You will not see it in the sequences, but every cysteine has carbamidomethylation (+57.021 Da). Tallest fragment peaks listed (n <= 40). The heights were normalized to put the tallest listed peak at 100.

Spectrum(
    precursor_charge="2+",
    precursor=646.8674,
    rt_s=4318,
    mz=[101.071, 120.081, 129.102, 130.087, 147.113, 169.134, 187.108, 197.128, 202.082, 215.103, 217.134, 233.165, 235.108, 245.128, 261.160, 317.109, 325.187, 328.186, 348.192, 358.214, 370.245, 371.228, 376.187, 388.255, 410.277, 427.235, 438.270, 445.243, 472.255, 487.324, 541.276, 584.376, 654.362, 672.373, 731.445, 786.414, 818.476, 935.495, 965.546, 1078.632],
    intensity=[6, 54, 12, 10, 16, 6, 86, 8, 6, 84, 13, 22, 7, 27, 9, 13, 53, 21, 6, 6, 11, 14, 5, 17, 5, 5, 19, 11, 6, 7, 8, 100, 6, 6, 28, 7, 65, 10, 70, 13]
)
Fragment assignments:
101.071	Q immonium
120.081	F immonium
129.102	y1-H2O
130.087	y1-NH3
147.113	y1
169.134	internal PV-CO
187.108	a2
197.128	internal PV
215.103	b2
217.134	internal FP-CO
233.165	internal IF-CO
235.108	internal FS
245.128	internal FP
261.160	internal IF
325.187	internal PVQ
328.186	b3
348.192	internal IFS
370.245	y3-H2O
371.228	y3-NH3
388.255	y3
438.270	internal PVQI
472.255	internal FPVQ
487.324	y4
584.376	y5
731.445	y6
818.476	y7
965.546	y8
1078.632	y9
Possible peptides:
- DVIFSFPVQIK | 99%
Monoisotopic mass: 1291.7176 Da | Mass error: +2.0 ppm | Intensity explained: 90% | Bonds covered: 8 of 10 | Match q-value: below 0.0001 | Observed mass: 1291.720 Da | Residues whose order the peaks leave open: D1-V2, Q9-I10

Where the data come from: Organism: Schistosoma mansoni. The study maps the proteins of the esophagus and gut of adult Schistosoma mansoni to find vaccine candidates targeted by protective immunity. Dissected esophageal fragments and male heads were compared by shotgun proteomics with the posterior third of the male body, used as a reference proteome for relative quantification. Digestion enzyme: trypsin.